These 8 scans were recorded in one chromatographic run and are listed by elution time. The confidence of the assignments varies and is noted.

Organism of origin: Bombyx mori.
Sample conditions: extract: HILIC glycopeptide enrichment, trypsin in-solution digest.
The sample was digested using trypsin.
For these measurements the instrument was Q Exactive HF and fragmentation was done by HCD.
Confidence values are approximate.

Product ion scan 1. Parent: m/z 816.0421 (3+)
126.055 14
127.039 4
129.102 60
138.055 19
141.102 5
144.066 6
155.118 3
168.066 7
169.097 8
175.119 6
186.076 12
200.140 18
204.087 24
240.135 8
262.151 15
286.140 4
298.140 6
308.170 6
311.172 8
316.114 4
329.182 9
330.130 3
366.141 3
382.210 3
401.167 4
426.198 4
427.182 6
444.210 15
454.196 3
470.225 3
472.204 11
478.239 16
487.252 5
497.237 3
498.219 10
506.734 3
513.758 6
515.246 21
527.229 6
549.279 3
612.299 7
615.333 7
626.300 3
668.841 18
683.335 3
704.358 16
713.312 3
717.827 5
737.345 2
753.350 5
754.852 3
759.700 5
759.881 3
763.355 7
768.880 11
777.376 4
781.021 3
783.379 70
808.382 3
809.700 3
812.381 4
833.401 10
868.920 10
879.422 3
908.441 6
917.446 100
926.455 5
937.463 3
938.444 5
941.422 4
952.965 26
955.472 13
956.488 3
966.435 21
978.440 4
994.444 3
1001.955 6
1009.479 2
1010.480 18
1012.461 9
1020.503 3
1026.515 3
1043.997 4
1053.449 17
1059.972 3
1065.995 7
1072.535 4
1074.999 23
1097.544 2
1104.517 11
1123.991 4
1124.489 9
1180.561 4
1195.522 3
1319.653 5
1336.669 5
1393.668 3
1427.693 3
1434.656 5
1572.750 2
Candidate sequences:
* AKEDAPAEEAPAAAAPAGDRQS(+79.97)SR [95%]
Calculated monoisotopic mass: 2445.0922 Da | Precursor error: +5.0 ppm | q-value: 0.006 | Precursor neutral mass: 2445.104 Da
Ion assignments: 141.102 [internal AP-CO]; 169.097 [internal AP]; 175.119 [y1]; 200.140 [b2]; 240.135 [internal APA]; 262.151 [y2]; 298.140 [b6-NH3 2+]; 308.170 [y5-H3PO4 2+]; 311.172 [b3-H2O]; 316.114 [internal EDA]; 329.182 [b3]; 330.130 [internal AEE]; 382.210 [internal PAAAA]; 401.167 [internal AEEA]; 426.198 [b4-H2O]; 427.182 [b4-NH3]; 444.210 [b4]; 478.239 [y9-H3PO4 2+]; 487.252 [a5]; 497.237 [b5-H2O]; 498.219 [b5-NH3]; 506.734 [b10 2+]; 513.758 [y10-H3PO4 2+]; 515.246 [b5]; 527.229 [y9 2+]; 549.279 [y11-H3PO4 2+]; 612.299 [b6]; 615.333 [y5-H3PO4]; 626.300 [b13 2+]; 668.841 [y14-H3PO4 2+]; 683.335 [b7]; 704.358 [y15-H3PO4 2+]; 713.312 [y5]; 717.827 [y14 2+]; 737.345 [b16-NH3 2+]; 753.350 [y15 2+]; 768.880 [y16-H3PO4 2+]; 783.379 [parent-H3PO4 3+]; 812.381 [b8]; 833.401 [y17-H3PO4 2+]; 868.920 [y18-H3PO4 2+]; 917.446 [y19-H3PO4 2+]; 941.422 [b9]; 952.965 [y20-H3PO4 2+]; 955.472 [y9-H3PO4]; 966.435 [y19 2+]; 994.444 [b10-H2O]; 1001.955 [y20 2+]; 1009.479 [b21 2+]; 1010.480 [y21-H3PO4 2+]; 1012.461 [b10]; 1026.515 [y10-H3PO4]; 1043.997 [b22-H3PO4 2+]; 1053.449 [y9]; 1074.999 [y22-H3PO4 2+]; 1097.544 [y11-H3PO4]; 1123.991 [y22 2+]; 1124.489 [y10]; 1180.561 [b12]; 1195.522 [y11]; 1336.669 [y14-H3PO4]; 1393.668 [b15]; 1434.656 [y14]

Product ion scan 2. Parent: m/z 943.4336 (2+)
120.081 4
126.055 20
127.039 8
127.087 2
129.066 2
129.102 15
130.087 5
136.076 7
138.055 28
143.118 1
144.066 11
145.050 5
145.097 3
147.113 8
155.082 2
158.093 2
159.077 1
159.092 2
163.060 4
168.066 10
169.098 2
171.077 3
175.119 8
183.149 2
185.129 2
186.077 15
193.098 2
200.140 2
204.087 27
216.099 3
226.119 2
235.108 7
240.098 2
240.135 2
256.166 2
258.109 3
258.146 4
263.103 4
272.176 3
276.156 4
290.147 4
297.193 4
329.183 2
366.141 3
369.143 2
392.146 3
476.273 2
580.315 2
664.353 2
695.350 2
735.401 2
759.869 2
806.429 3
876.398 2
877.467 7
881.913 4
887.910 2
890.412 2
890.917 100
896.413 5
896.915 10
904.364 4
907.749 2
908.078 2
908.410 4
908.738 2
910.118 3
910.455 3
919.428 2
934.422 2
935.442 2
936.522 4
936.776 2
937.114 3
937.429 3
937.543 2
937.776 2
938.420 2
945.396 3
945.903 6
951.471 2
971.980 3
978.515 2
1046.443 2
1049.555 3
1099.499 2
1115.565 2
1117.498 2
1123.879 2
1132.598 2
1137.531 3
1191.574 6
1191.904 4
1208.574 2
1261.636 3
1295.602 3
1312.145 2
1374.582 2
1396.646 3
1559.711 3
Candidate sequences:
* DFEQEMQTAAASTSLEK [90%]
Calculated monoisotopic mass: 1884.8411 Da | Precursor error: +6.1 ppm | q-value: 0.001 | Precursor neutral mass: 1884.853 Da
Ion assignments: 120.081 [imm(F)]; 129.102 [y1-H2O]; 130.087 [y1-NH3]; 147.113 [y1]; 235.108 [a2]; 258.146 [y2-H2O]; 263.103 [b2]; 276.156 [y2]; 392.146 [b3]; 476.273 [y4]; 664.353 [y6]; 806.429 [y8]; 877.467 [y9]; 934.422 [parent-H2O 2+]; 978.515 [y10]

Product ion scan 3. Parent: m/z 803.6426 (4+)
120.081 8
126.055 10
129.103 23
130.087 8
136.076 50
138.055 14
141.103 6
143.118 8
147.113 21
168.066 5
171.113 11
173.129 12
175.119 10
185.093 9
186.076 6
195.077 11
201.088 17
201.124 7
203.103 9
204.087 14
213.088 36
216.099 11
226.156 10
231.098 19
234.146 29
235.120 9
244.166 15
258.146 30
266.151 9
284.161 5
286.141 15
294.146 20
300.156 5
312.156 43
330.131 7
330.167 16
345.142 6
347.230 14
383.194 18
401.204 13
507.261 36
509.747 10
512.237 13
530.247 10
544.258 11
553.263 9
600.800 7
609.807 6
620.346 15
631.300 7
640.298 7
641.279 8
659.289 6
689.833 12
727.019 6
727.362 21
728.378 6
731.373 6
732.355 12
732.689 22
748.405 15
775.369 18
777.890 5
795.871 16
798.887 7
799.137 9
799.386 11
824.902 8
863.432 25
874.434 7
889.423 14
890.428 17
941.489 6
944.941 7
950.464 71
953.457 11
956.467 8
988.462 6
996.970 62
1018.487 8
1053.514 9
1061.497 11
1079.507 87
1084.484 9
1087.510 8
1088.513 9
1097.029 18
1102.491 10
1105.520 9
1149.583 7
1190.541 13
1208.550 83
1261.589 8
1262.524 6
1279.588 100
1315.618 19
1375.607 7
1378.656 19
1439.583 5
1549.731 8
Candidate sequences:
* TPKPSSEYQSISQEVPHPQNTDQASETPK picked at isotope +1 [90%]
Calculated monoisotopic mass: 3209.5113 Da | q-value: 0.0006 | Precursor neutral mass: 3210.541 Da (M+1 peak)
Ion assignments: 129.103 [y1-H2O]; 130.087 [y1-NH3]; 136.076 [imm(Y)]; 147.113 [y1]; 171.113 [a2]; 226.156 [y2-H2O]; 244.166 [y2]; 345.142 [internal SQE]; 509.747 [b9 2+]; 544.258 [y5-NH3]; 553.263 [b10 2+]; 600.800 [b11-H2O 2+]; 609.807 [b11 2+]; 727.362 [b7]; 775.369 [y14 2+]; 798.887 [parent-H2O 4+]; 799.137 [parent-NH3 4+]; 799.386 [parent-NH3 4+ 13C]; 824.902 [y15 2+]; 889.423 [y16 2+]; 890.428 [b8]; 944.941 [y17-NH3 2+]; 953.457 [y17 2+]; 1018.487 [b9]; 1053.514 [y19 2+]; 1087.510 [b10-H2O]; 1088.513 [y20-NH3 2+]; 1097.029 [y20 2+]; 1105.520 [b10]; 1315.618 [y12]; 1549.731 [y14]

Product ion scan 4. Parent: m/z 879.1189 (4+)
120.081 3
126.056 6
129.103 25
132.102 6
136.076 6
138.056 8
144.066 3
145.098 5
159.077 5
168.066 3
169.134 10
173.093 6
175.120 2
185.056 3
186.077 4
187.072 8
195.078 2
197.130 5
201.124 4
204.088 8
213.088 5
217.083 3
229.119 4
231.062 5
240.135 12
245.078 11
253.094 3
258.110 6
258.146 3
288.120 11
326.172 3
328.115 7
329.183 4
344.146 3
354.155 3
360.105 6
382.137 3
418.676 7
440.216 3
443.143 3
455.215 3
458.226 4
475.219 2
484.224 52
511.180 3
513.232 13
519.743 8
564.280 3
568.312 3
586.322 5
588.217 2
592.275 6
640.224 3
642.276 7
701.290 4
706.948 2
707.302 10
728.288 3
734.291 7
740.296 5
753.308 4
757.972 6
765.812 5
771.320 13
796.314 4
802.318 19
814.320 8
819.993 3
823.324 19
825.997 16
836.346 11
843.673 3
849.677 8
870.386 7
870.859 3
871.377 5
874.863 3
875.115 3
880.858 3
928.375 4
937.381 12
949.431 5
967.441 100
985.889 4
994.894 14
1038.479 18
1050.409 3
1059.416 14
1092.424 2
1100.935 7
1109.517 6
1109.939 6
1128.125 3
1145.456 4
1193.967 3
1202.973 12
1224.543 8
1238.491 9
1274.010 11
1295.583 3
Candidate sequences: unassigned
Precursor neutral mass: 3512.446 Da

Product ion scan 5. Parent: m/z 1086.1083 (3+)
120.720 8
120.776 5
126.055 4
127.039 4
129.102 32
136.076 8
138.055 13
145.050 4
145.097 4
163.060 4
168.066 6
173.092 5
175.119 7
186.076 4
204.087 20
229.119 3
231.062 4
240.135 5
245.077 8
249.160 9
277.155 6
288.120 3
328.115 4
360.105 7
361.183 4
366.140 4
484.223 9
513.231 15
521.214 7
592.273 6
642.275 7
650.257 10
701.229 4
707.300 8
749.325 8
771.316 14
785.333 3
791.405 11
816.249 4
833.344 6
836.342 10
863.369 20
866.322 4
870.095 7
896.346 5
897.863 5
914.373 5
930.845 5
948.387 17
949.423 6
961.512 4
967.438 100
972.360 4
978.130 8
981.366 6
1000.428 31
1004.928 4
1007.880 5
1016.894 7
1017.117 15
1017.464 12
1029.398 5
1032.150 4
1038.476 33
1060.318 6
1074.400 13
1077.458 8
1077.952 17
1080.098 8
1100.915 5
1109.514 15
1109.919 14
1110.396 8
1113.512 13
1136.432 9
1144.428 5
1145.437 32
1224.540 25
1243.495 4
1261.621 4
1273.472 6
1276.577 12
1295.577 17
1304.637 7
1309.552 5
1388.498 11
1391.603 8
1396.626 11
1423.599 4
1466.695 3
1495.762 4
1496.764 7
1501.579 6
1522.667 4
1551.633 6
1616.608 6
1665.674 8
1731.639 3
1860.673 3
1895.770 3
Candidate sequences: no peptide assigned
Precursor neutral mass: 3255.303 Da

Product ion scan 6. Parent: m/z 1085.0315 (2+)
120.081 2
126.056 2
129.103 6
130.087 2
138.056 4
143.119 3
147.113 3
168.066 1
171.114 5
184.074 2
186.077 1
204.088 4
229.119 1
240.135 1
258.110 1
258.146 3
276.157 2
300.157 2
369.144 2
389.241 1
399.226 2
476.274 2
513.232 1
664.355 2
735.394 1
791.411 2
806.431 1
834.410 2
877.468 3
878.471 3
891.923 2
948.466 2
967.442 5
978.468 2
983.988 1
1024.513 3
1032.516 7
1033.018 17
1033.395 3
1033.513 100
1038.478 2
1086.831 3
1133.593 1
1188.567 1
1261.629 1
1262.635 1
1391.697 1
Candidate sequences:
* VALDFEQEMQTAAASTSLEK [99%]
Calculated monoisotopic mass: 2168.0307 Da | Precursor error: +8.2 ppm | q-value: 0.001 | Precursor neutral mass: 2168.048 Da
Ion assignments: 120.081 [imm(F)]; 129.103 [y1-H2O]; 130.087 [y1-NH3]; 143.119 [a2]; 147.113 [y1]; 171.114 [b2]; 258.146 [y2-H2O]; 276.157 [y2]; 389.241 [y3]; 399.226 [b4]; 476.274 [y4]; 664.355 [y6]; 735.394 [y7]; 806.431 [y8]; 877.468 [y9]; 878.471 [y9 13C]

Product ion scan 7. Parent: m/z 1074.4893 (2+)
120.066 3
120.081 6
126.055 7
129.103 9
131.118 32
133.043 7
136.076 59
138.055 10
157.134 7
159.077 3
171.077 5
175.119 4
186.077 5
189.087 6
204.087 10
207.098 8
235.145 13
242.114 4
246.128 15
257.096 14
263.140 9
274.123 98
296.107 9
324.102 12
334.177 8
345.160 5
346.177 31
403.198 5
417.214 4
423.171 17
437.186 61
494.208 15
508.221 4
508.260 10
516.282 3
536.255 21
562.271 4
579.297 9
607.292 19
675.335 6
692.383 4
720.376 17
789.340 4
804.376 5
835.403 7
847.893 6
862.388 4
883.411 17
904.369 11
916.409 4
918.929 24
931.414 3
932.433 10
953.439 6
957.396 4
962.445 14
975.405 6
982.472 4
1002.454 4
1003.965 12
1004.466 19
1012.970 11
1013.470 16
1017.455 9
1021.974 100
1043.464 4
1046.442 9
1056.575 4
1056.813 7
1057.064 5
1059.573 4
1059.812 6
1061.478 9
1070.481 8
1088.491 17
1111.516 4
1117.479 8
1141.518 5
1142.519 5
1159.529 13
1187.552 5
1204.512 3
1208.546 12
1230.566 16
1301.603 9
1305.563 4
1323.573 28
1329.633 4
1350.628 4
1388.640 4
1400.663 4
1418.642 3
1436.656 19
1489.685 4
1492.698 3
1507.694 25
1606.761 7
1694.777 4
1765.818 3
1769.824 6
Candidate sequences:
* LC(+57.02)YVALDFEQEMQTAAAST [99%]
Calculated monoisotopic mass: 2146.9551 Da | Precursor error: +4.2 ppm | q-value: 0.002 | Precursor neutral mass: 2146.964 Da
Ion assignments: 120.066 [y1]; 120.081 [imm(F)]; 133.043 [imm(C(cam))]; 136.076 [imm(Y)]; 189.087 [y2-H2O]; 207.098 [y2]; 246.128 [a2]; 274.123 [b2]; 334.177 [internal YVA]; 423.171 [internal C(+57.02)YV]; 437.186 [b3]; 494.208 [internal C(+57.02)YVA]; 508.260 [a4]; 536.255 [b4]; 579.297 [a5]; 607.292 [b5]; 692.383 [a6]; 720.376 [b6]; 835.403 [b7]; 982.472 [b8]; 1111.516 [b9]

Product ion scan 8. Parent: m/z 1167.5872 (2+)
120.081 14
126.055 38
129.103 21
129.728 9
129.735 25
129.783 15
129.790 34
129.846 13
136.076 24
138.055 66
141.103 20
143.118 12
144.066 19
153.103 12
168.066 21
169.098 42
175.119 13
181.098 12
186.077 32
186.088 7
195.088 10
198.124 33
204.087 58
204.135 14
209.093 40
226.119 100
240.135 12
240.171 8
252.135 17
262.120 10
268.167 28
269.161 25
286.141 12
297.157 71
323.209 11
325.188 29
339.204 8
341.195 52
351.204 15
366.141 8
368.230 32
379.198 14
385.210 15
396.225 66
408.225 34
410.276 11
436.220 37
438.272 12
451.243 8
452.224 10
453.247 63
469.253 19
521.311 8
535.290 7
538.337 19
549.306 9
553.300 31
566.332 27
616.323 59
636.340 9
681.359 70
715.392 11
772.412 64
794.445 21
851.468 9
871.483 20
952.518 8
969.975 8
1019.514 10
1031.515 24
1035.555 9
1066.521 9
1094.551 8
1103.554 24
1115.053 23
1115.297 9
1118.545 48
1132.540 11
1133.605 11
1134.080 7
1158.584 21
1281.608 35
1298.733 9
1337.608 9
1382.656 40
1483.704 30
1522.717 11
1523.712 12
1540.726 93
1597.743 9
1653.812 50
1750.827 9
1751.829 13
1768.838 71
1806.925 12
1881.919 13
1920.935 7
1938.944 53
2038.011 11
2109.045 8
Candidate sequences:
* (+57.02)-APAVGIDLGTTYSC(+57.02)VGVFQHGK [85%]
Calculated monoisotopic mass: 2333.1474 Da | Precursor error: +5.3 ppm | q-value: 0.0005 | Precursor neutral mass: 2333.160 Da
Ion assignments: 120.081 [imm(F)]; 129.103 [y1-H2O]; 136.076 [imm(Y)]; 141.103 [internal PA-CO]; 169.098 [internal PA]; 195.088 [internal HG]; 198.124 [a2]; 204.135 [y2]; 226.119 [b2]; 268.167 [internal PAV]; 269.161 [a3]; 286.141 [internal GID]; 297.157 [b3]; 325.188 [internal PAVG]; 341.195 [y3]; 368.230 [a4]; 385.210 [internal VGID]; 396.225 [b4]; 438.272 [internal PAVGI]; 451.243 [y4-H2O]; 452.224 [y4-NH3]; 453.247 [b5]; 469.253 [y4]; 538.337 [a6]; 553.300 [internal PAVGID]; 566.332 [b6]; 616.323 [y5]; 681.359 [b7]; 715.392 [y6]; 772.412 [y7]; 794.445 [b8]; 851.468 [b9]; 871.483 [y8]; 952.518 [b10]; 969.975 [y18 2+]; 1019.514 [y19 2+]; 1031.515 [y9]; 1035.555 [b11-H2O]; 1094.551 [y21-H2O 2+]; 1103.554 [y21 2+]; 1118.545 [y10]; 1158.584 [parent-H2O 2+]; 1281.608 [y11]; 1382.656 [y12]; 1483.704 [y13]; 1522.717 [y14-H2O]; 1523.712 [y14-NH3]; 1540.726 [y14]; 1653.812 [y15]; 1750.827 [y16-H2O]; 1751.829 [y16-H2O 13C]; 1768.838 [y16]; 1881.919 [y17]; 1920.935 [y18-H2O]; 1938.944 [y18]; 2038.011 [y19]; 2109.045 [y20]